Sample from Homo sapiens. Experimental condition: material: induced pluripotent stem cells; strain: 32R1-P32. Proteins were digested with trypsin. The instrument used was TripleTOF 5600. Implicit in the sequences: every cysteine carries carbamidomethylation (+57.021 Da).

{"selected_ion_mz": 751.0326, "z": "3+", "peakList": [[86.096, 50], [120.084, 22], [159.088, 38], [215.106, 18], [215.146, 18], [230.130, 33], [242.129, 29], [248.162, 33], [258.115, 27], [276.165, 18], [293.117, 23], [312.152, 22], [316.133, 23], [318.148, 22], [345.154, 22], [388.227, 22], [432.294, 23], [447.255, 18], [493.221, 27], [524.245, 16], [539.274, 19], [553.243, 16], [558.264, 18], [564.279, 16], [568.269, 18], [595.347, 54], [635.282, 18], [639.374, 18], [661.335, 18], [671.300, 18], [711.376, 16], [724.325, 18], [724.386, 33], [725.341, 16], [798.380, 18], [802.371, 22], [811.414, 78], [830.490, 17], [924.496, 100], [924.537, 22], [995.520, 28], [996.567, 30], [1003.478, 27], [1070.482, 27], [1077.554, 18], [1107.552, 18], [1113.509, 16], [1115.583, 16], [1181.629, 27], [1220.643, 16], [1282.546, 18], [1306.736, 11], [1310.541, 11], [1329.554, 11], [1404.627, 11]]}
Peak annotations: 924.496: y8, 811.414: y7, 595.347: y5, 86.096: L/I immonium, 248.162: y2, 724.386: y6, 1181.629: y10, 1070.482: b11, 120.084: F immonium
Best candidate: GTSTYDGFGLAWAISEYIATK
Confidence: 0.90
PTMs: none
Elemental formula: C104H151N23O33
Theoretical neutral mass: 2250.0845 Da
Error: -3.8 ppm
Share of listed intensity explained: 31%
Backbone bonds with an ion: 6 of 20
From protein: DNA mismatch repair protein Msh2 (MSH2, P43246)
Protein's organism: Homo sapiens
Neutral mass: 2250.076 Da